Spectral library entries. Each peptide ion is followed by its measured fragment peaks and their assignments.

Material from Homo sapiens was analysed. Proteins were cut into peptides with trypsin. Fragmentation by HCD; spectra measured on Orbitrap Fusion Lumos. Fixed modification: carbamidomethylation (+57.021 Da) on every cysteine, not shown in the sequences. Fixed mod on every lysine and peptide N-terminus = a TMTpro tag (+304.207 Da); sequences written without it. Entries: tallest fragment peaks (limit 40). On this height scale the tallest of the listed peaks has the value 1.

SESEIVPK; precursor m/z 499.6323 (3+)
178.400|0.01, 178.404|0.10, 178.411|0.17, 199.071|0.03 "int(ES-H2O)", 217.082|0.01 "int(ES)", 230.170|0.03,
233.180|0.01, 274.188|0.01, 274.690|0.45 "y2^2+", 295.659|0.02, 305.214|0.04 "whole tag", 360.180|0.02,
388.288|0.04, 392.247|0.03 "b1", 451.320|0.27 "y1", 521.289|0.09 "b2", 547.371|0.03, 548.373|0.85 "y2",
590.311|0.07 "b3-H2O", 608.321|0.09 "b3", 647.442|0.02 "y3", 691.358|0.01, 709.369|0.12 "a4", 719.354|0.06 "b4-H2O",
736.362|0.03, 737.364|1.00 "b4", 822.453|0.07 "a5", 849.448|0.01, 850.448|0.39 "b5", 921.522|0.01 "a6",
949.516|0.04 "b6"
Chance of being right: 99%

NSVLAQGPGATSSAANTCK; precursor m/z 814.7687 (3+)
155.081|0.05 "int(GP)", 178.403|0.15, 178.410|1.00, 212.103|0.08 "int(GPG)", 226.118|0.05 "int(PGA)", 230.170|0.04,
283.140|0.05 "int(QGP)", 305.214|0.05 "whole tag", 340.162|0.04 "int(QGPG)", 359.725|0.07, 366.177|0.04, 395.243|0.06,
419.258|0.04 "b1", 451.320|0.18 "y1", 487.783|0.10, 506.289|0.10 "b2", 577.363|0.05 "a3", 587.347|0.04 "b3-H2O",
600.341|0.04, 605.358|0.24 "b3", 611.351|0.22 "y2", 712.399|0.18 "y3", 718.442|0.31 "b4", 789.479|0.28 "b5",
809.416|0.05 "y4-NH3", 826.441|0.19 "y4", 880.455|0.06 "y5-NH3", 897.478|0.23 "y5", 917.537|0.41 "b6", 929.706|0.04,
968.515|0.09 "y6", 974.558|0.29 "b7", 1055.547|0.09 "y7", 1142.581|0.08 "y8", 1199.672|0.06 "b10", 1227.598|0.05,
1243.626|0.06 "y9", 1468.752|0.04 "y12", 1822.146|0.06, 1822.354|0.04
Chance of being right: 99%

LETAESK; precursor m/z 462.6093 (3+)
110.072|0.10, 145.097|0.08 "int(TA-CO)", 156.077|0.12, 171.077|0.08, 173.092|0.11 "int(TA)", 178.410|0.26,
195.076|0.07, 199.071|0.07, 201.087|0.11 "int(AE)", 226.164|0.07 "y1^2+", 230.170|0.13, 260.675|0.05 "y2-H2O^2+",
269.680|0.14 "y2^2+", 301.695|0.06, 305.215|0.34 "whole tag", 315.693|0.14, 324.130|0.08, 337.214|0.07,
388.288|0.07, 390.304|0.15 "a1", 418.299|0.69 "b1", 423.199|0.05, 451.321|0.80 "y1", 452.250|0.08,
517.295|0.09, 519.347|0.11 "a2", 520.343|0.05 "y2-H2O", 538.352|1.00 "y2", 547.342|0.89 "b2", 581.293|0.10,
604.363|0.14, 620.394|0.11 "a3", 630.379|0.72 "b3-H2O", 648.389|0.81 "b3", 667.395|0.32 "y3", 691.431|0.10 "a4",
701.416|0.11 "b4-H2O", 719.426|0.40 "b4", 738.432|0.05 "y4", 848.468|0.07 "b5"
Chance of being right: 99%

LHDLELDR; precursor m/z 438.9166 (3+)
110.071|0.97 "immonium H", 149.489|0.08, 149.494|0.08, 149.499|0.08, 149.504|0.10, 149.514|0.16,
149.519|0.16, 149.524|0.25, 149.529|0.30, 149.534|0.26, 149.539|0.67, 149.545|0.78,
149.550|0.38, 149.555|0.27, 149.560|0.31, 149.565|0.17, 149.570|0.18, 149.575|0.09,
149.580|0.09, 149.585|0.09, 149.590|0.07, 149.595|0.09, 175.119|0.43 "y1", 178.407|0.35,
201.123|0.12, 253.093|0.10 "int(HD)", 264.185|0.15, 273.119|0.11 "y2-NH3", 278.182|0.28 "b2^2+", 290.146|0.08 "y2",
305.214|0.18 "whole tag", 335.696|0.48 "b3^2+", 390.304|0.26 "a1", 403.230|0.19 "y3", 418.299|1.00 "b1", 449.224|0.10 "y7^2+",
532.272|0.25 "y4", 645.356|0.38 "y5", 760.382|0.37 "y6", 897.440|0.09 "y7"
Chance of being right: 99%

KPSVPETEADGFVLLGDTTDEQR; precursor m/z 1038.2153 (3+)
175.119|0.08 "y1", 178.407|1.00, 178.414|0.07, 230.170|0.07, 303.177|0.15 "y2", 305.214|0.07 "whole tag",
369.262|0.18 "b1^2+", 432.220|0.25 "y3", 461.305|0.14 "b3^2+", 496.841|0.27, 510.839|0.52 "b4^2+", 623.887|0.13 "b6^2+",
674.410|0.08 "b7^2+", 737.518|0.37 "b1", 738.932|0.18 "b8^2+", 749.342|0.33 "y6", 774.451|0.16 "b9^2+", 831.964|0.34 "b10^2+",
860.475|0.33 "b11^2+", 860.976|0.39 "b11^2+ isotope", 864.368|0.09 "y7", 920.012|0.27, 921.390|0.60 "y8", 921.603|0.07 "b3",
934.009|0.34 "b12^2+", 983.543|0.28 "b13^2+", 992.675|0.10 "a4", 1020.670|0.26 "b4", 1032.546|0.07 "parent-NH3^3+", 1034.474|0.35 "y9",
1040.086|0.08 "b14^2+", 1040.587|0.14 "b14^2+ isotope", 1147.558|0.44 "y10", 1246.626|0.26 "y11", 1393.695|0.07 "y12", 1450.716|0.34 "y13",
1476.752|0.10, 1565.742|0.10 "y14", 1566.745|0.13 "y14 isotope", 1636.779|0.12 "y15"
Chance of being right: 99%